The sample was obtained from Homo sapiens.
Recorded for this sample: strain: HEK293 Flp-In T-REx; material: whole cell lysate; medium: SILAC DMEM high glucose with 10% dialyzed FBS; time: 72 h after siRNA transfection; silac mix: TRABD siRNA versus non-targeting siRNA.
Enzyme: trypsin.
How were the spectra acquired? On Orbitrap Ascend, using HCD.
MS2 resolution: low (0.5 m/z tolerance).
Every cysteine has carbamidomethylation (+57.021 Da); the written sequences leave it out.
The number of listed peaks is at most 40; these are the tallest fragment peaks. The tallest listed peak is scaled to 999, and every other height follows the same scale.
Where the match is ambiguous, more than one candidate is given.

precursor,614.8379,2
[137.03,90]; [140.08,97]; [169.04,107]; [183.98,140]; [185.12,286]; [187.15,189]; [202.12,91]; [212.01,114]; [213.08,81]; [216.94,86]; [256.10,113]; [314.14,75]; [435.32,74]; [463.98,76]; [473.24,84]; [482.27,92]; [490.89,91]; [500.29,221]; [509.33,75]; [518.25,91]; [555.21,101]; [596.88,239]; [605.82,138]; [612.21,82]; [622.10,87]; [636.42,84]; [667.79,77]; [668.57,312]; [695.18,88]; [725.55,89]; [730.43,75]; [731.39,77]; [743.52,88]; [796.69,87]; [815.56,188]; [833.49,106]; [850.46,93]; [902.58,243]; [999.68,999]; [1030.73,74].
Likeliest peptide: QTPSFWILAR[+10.0083]
Confidence: 99%
Elemental formula: C52[13C]6H87N11[15N]4O14 | Theoretical neutral mass: 1227.6640 Da | Error: -2.2 ppm | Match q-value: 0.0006 | Species: Homo sapiens | Observed mass: 1227.661 Da
Ion assignments:
[137.03,90] (unknown); [140.08,97] (unknown); [169.04,107] (unknown); [183.98,140] (unknown); [185.12,286] (y1); [187.15,189] (unknown); [202.12,91] (a2); [212.01,114] (b2-H2O); [213.08,81] (unknown); [216.94,86] (unknown); [256.10,113] (y2); [314.14,75] (unknown); [435.32,74] (unknown); [463.98,76] (unknown); [473.24,84] (unknown); [482.27,92] (y4); [490.89,91] (unknown); [500.29,221] (y8²⁺); [509.33,75] (unknown); [518.25,91] (unknown); [555.21,101] (unknown); [596.88,239] (unknown); [605.82,138] (prec-H2O²⁺); [612.21,82] (unknown); [622.10,87] (unknown); [636.42,84] (unknown); [667.79,77] (unknown); [668.57,312] (y5); [695.18,88] (unknown); [725.55,89] (unknown); [730.43,75] (b6-NH3); [731.39,77] (unknown); [743.52,88] (unknown); [796.69,87] (unknown); [815.56,188] (y6); [833.49,106] (unknown); [850.46,93] (unknown); [902.58,243] (y7); [999.68,999] (y8); [1030.73,74] (unknown).